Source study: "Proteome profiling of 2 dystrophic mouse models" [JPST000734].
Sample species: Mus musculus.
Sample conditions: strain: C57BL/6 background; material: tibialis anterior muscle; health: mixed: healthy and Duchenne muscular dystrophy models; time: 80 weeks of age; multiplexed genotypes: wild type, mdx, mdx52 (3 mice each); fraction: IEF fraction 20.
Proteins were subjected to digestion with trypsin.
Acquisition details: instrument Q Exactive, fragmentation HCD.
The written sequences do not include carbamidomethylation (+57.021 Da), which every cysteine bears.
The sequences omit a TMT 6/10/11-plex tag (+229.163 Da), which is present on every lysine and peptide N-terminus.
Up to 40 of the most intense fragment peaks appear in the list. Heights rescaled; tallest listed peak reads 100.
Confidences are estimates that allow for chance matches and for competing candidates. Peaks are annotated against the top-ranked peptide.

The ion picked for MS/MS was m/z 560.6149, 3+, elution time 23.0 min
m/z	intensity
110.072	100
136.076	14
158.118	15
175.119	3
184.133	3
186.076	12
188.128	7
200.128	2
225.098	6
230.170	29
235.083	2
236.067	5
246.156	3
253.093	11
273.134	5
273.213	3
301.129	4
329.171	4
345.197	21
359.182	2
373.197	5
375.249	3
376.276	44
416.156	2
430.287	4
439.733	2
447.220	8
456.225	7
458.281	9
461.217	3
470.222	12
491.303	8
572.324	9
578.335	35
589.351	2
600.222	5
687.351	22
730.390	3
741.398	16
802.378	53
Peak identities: 110.072 = immonium H; 802.378 = b5; 376.276 = y1; 578.335 = y3; 230.170 = whole tag; 687.351 = b4; 345.197 = b1; 741.398 = y4; 136.076 = immonium Y; 470.222 = b6^2; 253.093 = int. DH; 572.324 = b3; 458.281 = b2; 491.303 = y2; 225.098 = int. DH-CO; 273.134 = int. HY-CO; 430.287 = a2; 301.129 = int. HY; 246.156 = y2^2; 461.217 = b6-H2O^2; 439.733 = y5^2; 416.156 = int. DHY
Putative IDs: {"DINDDHYSDK": "firm, 99%"}
Modifications: only the fixed ones
Formula: C66[13C]8H112N16[15N]2O26
Calculated monoisotopic mass: 1678.8204 Da
Precursor error: +1.5 ppm
Bond coverage: 9 of 9
Protein's organism: Mus musculus
Measured neutral mass: 1678.823 Da
Order taken from the database: none